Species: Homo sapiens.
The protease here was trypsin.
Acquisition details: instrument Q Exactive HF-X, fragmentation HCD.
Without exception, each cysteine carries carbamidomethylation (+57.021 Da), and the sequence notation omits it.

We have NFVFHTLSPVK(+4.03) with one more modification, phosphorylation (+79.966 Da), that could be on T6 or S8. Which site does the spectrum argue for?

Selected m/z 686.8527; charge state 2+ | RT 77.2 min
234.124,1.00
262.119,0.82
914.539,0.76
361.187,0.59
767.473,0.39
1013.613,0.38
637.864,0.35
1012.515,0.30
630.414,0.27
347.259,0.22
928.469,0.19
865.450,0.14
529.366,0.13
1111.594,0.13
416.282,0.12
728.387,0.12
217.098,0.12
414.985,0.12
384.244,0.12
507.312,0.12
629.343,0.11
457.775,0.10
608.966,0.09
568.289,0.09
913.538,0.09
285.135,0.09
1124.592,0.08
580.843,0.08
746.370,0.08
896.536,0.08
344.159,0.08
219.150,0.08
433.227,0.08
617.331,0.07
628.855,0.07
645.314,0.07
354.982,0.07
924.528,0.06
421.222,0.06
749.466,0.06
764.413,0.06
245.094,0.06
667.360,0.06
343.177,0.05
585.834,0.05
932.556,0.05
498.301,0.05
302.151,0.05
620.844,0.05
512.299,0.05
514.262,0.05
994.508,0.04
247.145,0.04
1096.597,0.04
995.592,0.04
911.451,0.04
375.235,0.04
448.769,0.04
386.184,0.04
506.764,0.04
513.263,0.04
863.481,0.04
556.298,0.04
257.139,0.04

The modification must be on S8, not on T6, to fit y4 at 514.262 and b6 at 746.370. Assigned site S8: NFVFHTLS(+79.97)PVK(+4.03).

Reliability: high, 98%
Ion assignments:
| m/z | ion |
|---|---|
| 347.259 | y3 |
| 514.262 | y4 |
| 728.387 | y6 |
| 865.450 | y7 |
| 433.227 | y7²⁺ |
| 1012.515 | y8 |
| 506.764 | y8²⁺ |
| 1111.594 | y9 |
| 556.298 | y9²⁺ |
| 262.119 | b2 |
| 361.187 | b3 |
| 645.314 | b5 |
| 746.370 | b6 |
| 416.282 | y4-H3PO4 |
| 529.366 | y5-H3PO4 |
| 630.414 | y6-H3PO4 |
| 767.473 | y7-H3PO4 |
| 384.244 | y7-H3PO4²⁺ |
| 914.539 | y8-H3PO4 |
| 994.508 | y8-H2O |
| 457.775 | y8-H3PO4²⁺ |
| 1013.613 | y9-H3PO4 |
| 507.312 | y9-H3PO4²⁺ |
| 580.843 | y10-H3PO4²⁺ |
| 245.094 | b2-NH3 |
| 343.177 | b3-H2O |
| 344.159 | b3-NH3 |
| 421.222 | b7-H2O²⁺ |
| 928.469 | b8-H3PO4 |
| 513.263 | b9-H3PO4²⁺ |
| 1124.592 | b10-H3PO4 |
| 234.124 | a2 |
| 637.864 | precursor-H3PO4²⁺ |
| 219.150 | internal FV-CO |
| 247.145 | internal FV |
| 257.139 | internal FH-CO |
| 285.135 | internal FH |
| 386.184 | internal FHT |